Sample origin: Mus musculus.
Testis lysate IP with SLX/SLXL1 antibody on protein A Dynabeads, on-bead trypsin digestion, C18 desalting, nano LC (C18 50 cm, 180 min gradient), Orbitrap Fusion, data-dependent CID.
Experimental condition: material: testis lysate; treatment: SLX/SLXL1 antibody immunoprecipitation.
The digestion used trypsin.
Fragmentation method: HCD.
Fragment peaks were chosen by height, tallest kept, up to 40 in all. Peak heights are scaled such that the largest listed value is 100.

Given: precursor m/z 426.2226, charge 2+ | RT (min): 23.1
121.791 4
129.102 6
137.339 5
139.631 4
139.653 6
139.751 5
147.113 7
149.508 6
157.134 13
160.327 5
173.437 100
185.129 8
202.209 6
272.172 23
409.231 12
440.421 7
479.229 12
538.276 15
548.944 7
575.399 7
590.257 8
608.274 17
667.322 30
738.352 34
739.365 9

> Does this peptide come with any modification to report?
Modifications to report: none.

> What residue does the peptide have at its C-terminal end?
Arginine, symbol R.

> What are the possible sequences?
- LAEEHPR (prob. 99%)

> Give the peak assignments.
y2 +PR = 272.172, y3 +H = 409.231, y4 +E = 538.276, y5 +E = 667.322, y6 +A = 738.352, b2 +LA = 185.129, a2 = 157.134